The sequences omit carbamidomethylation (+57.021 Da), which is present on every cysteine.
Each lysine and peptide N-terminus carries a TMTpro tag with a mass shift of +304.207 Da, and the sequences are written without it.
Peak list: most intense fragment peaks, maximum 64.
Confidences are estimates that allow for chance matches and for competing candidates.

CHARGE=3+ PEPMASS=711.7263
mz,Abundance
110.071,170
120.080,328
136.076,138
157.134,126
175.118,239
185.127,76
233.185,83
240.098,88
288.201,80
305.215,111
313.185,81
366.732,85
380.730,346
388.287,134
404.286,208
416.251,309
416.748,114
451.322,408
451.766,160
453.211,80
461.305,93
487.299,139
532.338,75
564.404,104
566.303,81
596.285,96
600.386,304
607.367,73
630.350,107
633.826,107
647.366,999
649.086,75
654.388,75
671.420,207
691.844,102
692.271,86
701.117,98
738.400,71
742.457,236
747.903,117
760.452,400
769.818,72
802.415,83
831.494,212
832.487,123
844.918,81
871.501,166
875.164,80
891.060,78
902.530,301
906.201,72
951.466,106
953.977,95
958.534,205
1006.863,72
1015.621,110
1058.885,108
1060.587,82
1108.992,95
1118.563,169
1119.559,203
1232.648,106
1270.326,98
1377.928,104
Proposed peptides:
* VGADLAALCSEAALQAIR: 99%
Mods: only the fixed ones | Elemental formula: C85[13C]7H158N24[15N]2O29S | Theoretical neutral mass: 2132.1584 Da | Backbone bonds with an ion: 16 of 17 | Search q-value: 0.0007 | From protein: Transitional endoplasmic reticulum ATPase (VCP, P55072) | Residues: 407-424 | Organism: Homo sapiens | Order not fixed by the main ion series: Q15-A16
Assignments:
175.118 → y_1
288.201 → y_2
487.299 → y_4
600.386 → y_5
671.420 → y_6
742.457 → y_7
871.501 → y_8
958.534 → y_9
1118.563 → y_10
404.286 → b_1
461.305 → b_2
532.338 → b_3
647.366 → b_4
760.452 → b_5
831.494 → b_6
902.530 → b_7
1015.621 → b_8
654.388 → y_6-NH3
157.134 → int LA-CO
185.127 → int LA
313.185 → int ALQ
305.215 → tag ion
1119.559 → y_10 iso1

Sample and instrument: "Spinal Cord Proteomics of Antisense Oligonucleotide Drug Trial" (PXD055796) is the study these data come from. The sample is from Homo sapiens. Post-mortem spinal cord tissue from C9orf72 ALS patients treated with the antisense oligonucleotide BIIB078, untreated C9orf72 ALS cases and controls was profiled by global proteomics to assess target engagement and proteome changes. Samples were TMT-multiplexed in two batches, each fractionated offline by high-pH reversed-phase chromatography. Recorded for this sample: run type: fraction series; material: spinal cord tissue; extract: high-pH reversed-phase peptide fraction; fraction: 87. Proteolysis was carried out with trypsin. Measured on Orbitrap Astral (HCD).